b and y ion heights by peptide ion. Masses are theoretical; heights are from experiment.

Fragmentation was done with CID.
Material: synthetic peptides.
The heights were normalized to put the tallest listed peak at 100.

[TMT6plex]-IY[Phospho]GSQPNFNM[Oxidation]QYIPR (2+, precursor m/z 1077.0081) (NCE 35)
343.254 10 b1
385.256 15 y3
542.766 2 y8 2+
548.319 13 y4
586.284 12 b2
599.787 2 y9 2+
643.305 7 b3
676.378 11 y5
712.343 11 y11 2+
730.337 7 b4
755.859 2 y12 2+
784.370 3 y13 2+
823.413 15 y6
858.396 100 b5
905.885 9 y14 2+
937.456 17 y7
955.449 7 b6
1069.492 11 b7
1084.524 4 y8
1198.567 6 y9
1216.560 18 b8
1295.620 91 y10
1330.603 16 b9
1423.679 8 y11
1477.638 8 b10
1510.711 4 y12
1567.732 12 y13
1605.697 5 b11
1768.760 11 b12
1810.762 11 y14
1881.844 44 b13
1978.897 6 b14

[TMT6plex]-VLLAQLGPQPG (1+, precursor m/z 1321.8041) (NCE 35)
442.323 18 b2
555.407 34 b3
568.309 3 y6
626.444 42 b4
696.367 3 y7
754.502 100 b5
767.405 2 y8
867.586 99 b6
880.489 3 y9
924.608 92 b7
993.573 6 y10
1021.661 3 b8
1149.719 92 b9
1246.772 2 b10

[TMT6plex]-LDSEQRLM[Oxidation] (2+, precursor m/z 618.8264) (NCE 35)
458.281 100 b2
479.761 50 b6 2+
536.303 67 b7 2+
545.313 67 b3
563.297 67 y4
674.356 83 b4
779.372 67 y6
894.399 17 y7

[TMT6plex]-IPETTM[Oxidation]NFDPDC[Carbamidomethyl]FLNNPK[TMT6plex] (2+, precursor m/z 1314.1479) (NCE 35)
376.276 3 y1
473.328 28 y2
569.350 6 b3
587.371 6 y3
670.397 3 b4
701.414 9 y4
771.445 4 b5
814.498 6 y5
855.411 1 y12 2+
918.480 1 b6
961.567 7 y6
1032.523 4 b7
1094.498 1 y16 2+
1121.598 38 y7
1143.024 22 y17 2+
1179.592 7 b8
1236.624 6 y8
1294.619 40 b9
1333.677 100 y9
1448.704 13 y10
1506.698 13 b11
1595.773 4 y11
1666.729 1 b12
1709.815 4 y12
1813.797 4 b13
1926.881 3 b14

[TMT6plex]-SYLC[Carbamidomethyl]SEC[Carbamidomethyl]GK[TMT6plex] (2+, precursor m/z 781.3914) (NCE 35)
317.202 21 b1
376.276 35 y1
433.297 12 y2
480.266 40 b2
485.220 1 y6 2+
541.762 1 y7 2+
593.350 94 b3
722.370 21 y4
753.380 32 b4
809.402 42 y5
840.412 11 b5
969.455 100 b6
1082.517 40 y7
1129.486 14 b7
1186.507 10 b8
1245.581 31 y8

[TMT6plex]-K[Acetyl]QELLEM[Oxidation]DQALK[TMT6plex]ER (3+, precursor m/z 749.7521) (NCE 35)
304.162 1 y2
329.192 3 b3 2+
331.213 2 y3 2+
385.734 3 b4 2+
387.755 1 y4 2+
400.276 9 b1
423.274 3 y5 2+
442.276 2 b5 2+
487.303 100 y6 2+
506.797 2 b6 2+
528.334 5 b2
544.817 6 y7 2+
580.315 1 b7 2+
618.334 14 y8 2+
657.377 13 b3
661.419 5 y3
682.856 2 y9 2+
737.376 4 b10 2+
739.398 3 y10 2+
770.461 14 b4
774.503 3 y4
795.940 7 y11 2+
845.541 6 y5
860.461 2 y12 2+
883.545 17 b5
924.490 10 y13 2+
972.547 4 b12 2+
973.599 4 y6
1012.588 27 b6
1037.069 39 b13 2+
1088.626 2 y7
1274.650 16 b8
1402.708 1 b9

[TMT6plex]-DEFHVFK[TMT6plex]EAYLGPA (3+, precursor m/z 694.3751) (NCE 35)
244.129 9 y3
345.197 10 b1
357.213 7 y4
379.687 19 b4 2+
429.221 13 b5 2+
474.240 9 b2
502.756 4 b6 2+
520.277 6 y5
591.314 1 y6
621.308 12 b3
662.379 7 y10 2+
681.385 18 b7 2+
720.356 3 y7
745.906 22 b8 2+
758.367 9 b4
781.424 47 b9 2+
804.443 3 y12 2+
857.435 6 b5
862.956 88 b10 2+
868.964 6 y13 2+
919.498 100 b11 2+
948.009 84 b12 2+
1004.504 1 b6
1077.614 3 y8
1224.683 4 y9

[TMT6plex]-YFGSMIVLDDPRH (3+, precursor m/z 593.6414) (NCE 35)
205.119 9 y3 2+
262.632 5 y4 2+
312.178 3 y2
320.146 2 y5 2+
376.688 21 y6 2+
393.234 2 b1
409.231 100 y3
426.222 19 y7 2+
482.764 5 y8 2+
524.258 12 y4
540.302 3 b2
548.284 8 y9 2+
597.323 1 b3
639.284 58 y5
684.355 20 b4
693.845 2 y12 2+
752.369 75 y6
812.424 97 b12 2+
815.396 86 b5
851.437 40 y7
928.480 65 b6
964.521 3 y8
1027.548 27 b7
1255.659 3 b9
1370.686 3 b10

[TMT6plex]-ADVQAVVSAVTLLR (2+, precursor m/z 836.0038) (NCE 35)
288.203 1 y2
301.207 11 b1
401.287 1 y3
416.234 100 b2
502.335 6 y4
514.827 2 y10 2+
515.303 26 b3
601.403 5 y5
643.361 44 b4
672.440 8 y6
714.398 54 b5
759.472 30 y7
813.467 61 b6
858.541 38 y8
912.535 37 b7
957.609 32 y9
999.567 9 b8
1028.646 44 y10
1070.604 7 b9
1156.705 51 y11
1169.673 17 b10
1255.773 89 y12
1270.720 5 b11
1370.800 24 y13
1383.804 3 b12
1496.889 9 b13

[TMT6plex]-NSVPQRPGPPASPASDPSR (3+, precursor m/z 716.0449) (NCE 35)
359.204 20 y3
431.245 2 b2
456.267 2 b6 2+
530.314 4 b3
808.911 3 y16 2+
858.445 1 y17 2+
894.466 100 b16 2+
901.961 1 y18 2+
986.508 1 b18 2+
1235.601 1 y13
1259.706 2 b10

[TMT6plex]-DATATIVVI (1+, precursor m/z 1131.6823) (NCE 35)
345.197 1 b1
416.234 2 b2
517.282 4 b3
588.319 8 b4
689.367 21 b5
802.451 45 b6
901.519 95 b7
1000.588 100 b8

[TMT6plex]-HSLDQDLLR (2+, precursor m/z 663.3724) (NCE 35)
288.203 2 y2
341.690 2 b4 2+
367.229 17 b1
401.287 63 y3
405.719 3 b5 2+
454.261 12 b2
463.232 38 b6 2+
516.314 2 y4
519.775 13 b7 2+
567.345 11 b3
576.317 2 b8 2+
644.373 98 y5
682.372 100 b4
759.400 9 y6
810.431 7 b5
872.484 9 y7
925.458 70 b6
959.516 37 y8
1038.542 10 b7
1151.626 15 b8

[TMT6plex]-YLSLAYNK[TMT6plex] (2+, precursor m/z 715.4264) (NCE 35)
376.276 20 y1
393.234 58 b1
490.319 33 y2
506.318 49 b2
593.350 56 b3
653.382 76 y3
724.419 59 y4
777.471 70 b5
837.503 42 y5
924.535 100 y6
940.534 27 b6
1037.619 76 y7
1054.577 16 b7

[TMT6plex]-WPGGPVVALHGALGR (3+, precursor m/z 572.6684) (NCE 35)
175.119 2 y1
232.140 2 y2
305.675 27 y6 2+
345.224 11 y3
397.735 6 y8 2+
416.250 29 b1
447.269 7 y9 2+
473.283 93 y5
496.804 3 y10 2+
513.302 2 b2
545.330 7 y11 2+
602.352 3 y13 2+
610.342 100 y6
622.361 32 b10 2+
627.345 42 b4
650.872 49 b11 2+
686.390 12 b12 2+
723.426 32 y7
724.398 12 b5
742.932 8 b13 2+
771.443 7 b14 2+
794.463 35 y8
823.466 44 b6
893.532 13 y9
922.535 11 b7
992.600 2 y10
993.572 20 b8
1106.656 25 b9